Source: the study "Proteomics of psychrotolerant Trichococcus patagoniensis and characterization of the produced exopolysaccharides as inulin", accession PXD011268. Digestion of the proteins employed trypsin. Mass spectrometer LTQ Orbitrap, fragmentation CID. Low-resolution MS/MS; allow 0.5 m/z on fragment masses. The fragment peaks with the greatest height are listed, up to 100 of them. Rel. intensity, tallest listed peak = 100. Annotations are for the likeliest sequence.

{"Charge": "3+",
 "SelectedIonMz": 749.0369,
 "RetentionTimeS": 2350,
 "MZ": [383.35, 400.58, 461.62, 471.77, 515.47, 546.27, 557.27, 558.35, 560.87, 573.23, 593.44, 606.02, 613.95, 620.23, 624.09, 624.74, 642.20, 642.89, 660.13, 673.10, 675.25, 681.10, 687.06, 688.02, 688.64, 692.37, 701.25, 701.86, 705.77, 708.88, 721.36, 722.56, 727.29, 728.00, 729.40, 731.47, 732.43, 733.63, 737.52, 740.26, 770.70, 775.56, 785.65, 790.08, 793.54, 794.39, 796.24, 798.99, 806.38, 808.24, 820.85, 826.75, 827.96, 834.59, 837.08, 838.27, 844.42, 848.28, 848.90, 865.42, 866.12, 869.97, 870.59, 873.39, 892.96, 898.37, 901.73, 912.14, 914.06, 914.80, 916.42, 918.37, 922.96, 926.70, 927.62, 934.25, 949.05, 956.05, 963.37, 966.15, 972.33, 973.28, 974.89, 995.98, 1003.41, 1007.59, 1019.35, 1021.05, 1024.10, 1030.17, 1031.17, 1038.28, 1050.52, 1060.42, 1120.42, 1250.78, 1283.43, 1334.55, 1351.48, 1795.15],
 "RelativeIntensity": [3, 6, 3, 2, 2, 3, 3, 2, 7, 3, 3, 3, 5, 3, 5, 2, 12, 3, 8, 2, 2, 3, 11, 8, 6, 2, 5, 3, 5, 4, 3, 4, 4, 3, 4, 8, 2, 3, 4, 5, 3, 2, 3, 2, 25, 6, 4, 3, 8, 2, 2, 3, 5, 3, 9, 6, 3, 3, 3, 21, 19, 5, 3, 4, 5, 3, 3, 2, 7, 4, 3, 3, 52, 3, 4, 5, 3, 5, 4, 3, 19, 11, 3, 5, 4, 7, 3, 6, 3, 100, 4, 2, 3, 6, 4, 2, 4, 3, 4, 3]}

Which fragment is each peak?
m/z 557.27: y10++
m/z 613.95: y11++
m/z 793.54: y14++
m/z 837.08: y15++
m/z 865.42: y16++
m/z 922.96: y17++
m/z 972.33: y18++
m/z 1030.17: y19++
m/z 687.06: y19+++
m/z 573.23: b6+
m/z 660.13: b7+
m/z 1019.35: b10+
m/z 642.20: b7-H2O+

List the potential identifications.
SVDVDGSPFDIGGGHFLDVRR - 99%

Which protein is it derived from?
UDP-galactopyranose mutase (C8U37_10244, A0A2T5IQ39), residues 42 to 62.

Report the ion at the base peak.
The ion at m/z 1030.17 is y19++, corresponding to the last 19 residues (DVDGSPFDIGGGHFLDVRR), charge 2+.